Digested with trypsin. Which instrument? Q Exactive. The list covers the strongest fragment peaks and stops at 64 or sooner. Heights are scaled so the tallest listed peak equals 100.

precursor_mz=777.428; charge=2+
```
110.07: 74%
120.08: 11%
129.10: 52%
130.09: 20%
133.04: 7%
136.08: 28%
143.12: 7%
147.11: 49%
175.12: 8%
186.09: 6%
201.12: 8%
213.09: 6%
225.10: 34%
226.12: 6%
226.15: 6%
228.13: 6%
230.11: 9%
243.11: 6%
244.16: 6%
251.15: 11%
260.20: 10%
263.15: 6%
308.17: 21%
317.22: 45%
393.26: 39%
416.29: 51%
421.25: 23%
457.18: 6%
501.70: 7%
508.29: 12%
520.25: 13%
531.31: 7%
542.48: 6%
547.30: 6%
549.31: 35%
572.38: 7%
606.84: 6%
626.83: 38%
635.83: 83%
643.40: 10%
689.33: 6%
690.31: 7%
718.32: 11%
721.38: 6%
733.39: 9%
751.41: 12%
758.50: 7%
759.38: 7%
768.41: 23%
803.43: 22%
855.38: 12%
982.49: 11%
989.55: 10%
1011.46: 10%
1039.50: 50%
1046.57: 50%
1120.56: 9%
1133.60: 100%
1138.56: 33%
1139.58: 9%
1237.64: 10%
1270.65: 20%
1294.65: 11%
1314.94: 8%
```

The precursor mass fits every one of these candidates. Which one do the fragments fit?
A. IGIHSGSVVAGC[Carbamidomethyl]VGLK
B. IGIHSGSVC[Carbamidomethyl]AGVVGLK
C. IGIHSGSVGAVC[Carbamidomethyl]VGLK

Option B. The b and y ions that match come to 16 for A, 18 for B and 16 for C.

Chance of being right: 0.99
Annotation:
y12: 1133.60
y13++: 635.83
imm. H: 110.07
y1-H2O: 129.10
y4: 416.29
y11: 1046.57
b11: 1039.50
y1: 147.11
y3: 317.22
a4: 393.26
y13-H2O++: 626.83
int HS: 225.10
b12: 1138.56
p-H2O++: 768.41
b4: 421.25
int GIH: 308.17
y13: 1270.65
y1-NH3: 130.09
b11++: 520.25
b8: 751.41
b5: 508.29
int IH: 251.15
b14: 1294.65
y2: 260.20
y10: 989.55
b13: 1237.64
b12-H2O: 1120.56
b8-H2O: 733.39
a2: 143.12
y6: 572.38
imm. C(cam): 133.04
b6-H2O: 547.30
int AGV: 228.13